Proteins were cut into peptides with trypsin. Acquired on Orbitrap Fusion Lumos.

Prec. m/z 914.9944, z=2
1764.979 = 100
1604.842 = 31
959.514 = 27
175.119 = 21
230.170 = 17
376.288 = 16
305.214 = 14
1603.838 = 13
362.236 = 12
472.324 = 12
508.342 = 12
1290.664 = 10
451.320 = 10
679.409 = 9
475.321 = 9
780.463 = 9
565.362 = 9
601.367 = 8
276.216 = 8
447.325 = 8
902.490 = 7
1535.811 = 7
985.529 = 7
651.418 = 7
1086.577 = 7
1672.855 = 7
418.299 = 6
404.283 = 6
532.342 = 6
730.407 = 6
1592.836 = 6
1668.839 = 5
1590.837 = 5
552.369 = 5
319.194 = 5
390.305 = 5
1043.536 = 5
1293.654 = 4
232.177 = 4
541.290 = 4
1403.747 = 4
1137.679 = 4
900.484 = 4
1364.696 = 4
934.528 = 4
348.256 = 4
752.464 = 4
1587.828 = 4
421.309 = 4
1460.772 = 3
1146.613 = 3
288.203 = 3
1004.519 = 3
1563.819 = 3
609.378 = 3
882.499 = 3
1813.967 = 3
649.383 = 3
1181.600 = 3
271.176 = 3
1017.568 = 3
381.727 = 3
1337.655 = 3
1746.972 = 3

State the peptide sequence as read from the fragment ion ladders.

From precursor m/z 914.9944 and charge 2+, the neutral mass comes to 1827.974 Da.

Starting from water plus a proton (19.018), the y series reads from the C-terminus:
y1 175.119: +156.101 = R
y2 288.203: +113.084 = L/I
y4 472.324: +184.121 = a gap consistent with A + L/I
y5 601.367: +129.043 = E
y6 730.407: +129.040 = E
y8 902.490: +172.083 = a gap consistent with A + T
From the last y ion up to MH+: 926.49 = residues not identified by this step

The b-ion series, read from the N-terminus, with a start of 1.007 (one proton):
b1 362.236: +361.229 = G with the terminal +304.21
b2 475.321: +113.085 = L/I
b3 532.342: +57.021 = G
b4 679.409: +147.067 = F
b5 780.463: +101.054 = T

Given the precursor mass, the b ion at 780.463 and the y ion at 902.490 break bonds that are 147.04 apart: M(+15.99)

Reading, N- to C-terminus: [TMTpro]-GLGFTM[Oxidation](172.083 Da)EE(184.121 Da)LR (unresolved stretches are given as masses). L stands for leucine or isoleucine, which have the same mass.

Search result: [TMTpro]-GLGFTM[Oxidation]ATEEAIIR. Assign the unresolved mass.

172.083: AT, 172.085 by calculation
184.121: AI, 184.121 by calculation
Whole peptide: calculated 1827.973 Da, measured 1827.974.

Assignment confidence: 99%
Annotation:
- 175.12: y1
- 271.18: y2-NH3
- 288.20: y2
- 305.21: whole tag
- 362.24: b1
- 447.33: a2
- 472.32: y4
- 475.32: b2
- 532.34: b3
- 601.37: y5
- 651.42: a4
- 679.41: b4
- 730.41: y6
- 752.46: a5
- 780.46: b5
- 902.49: y8
- 934.53: b7-CH4SO
- 985.53: y9-CH4SO
- 1086.58: y10-CH4SO
- 1290.66: y12-CH4SO
- 1364.70: b11-CH4SO
- 1403.75: y13-CH4SO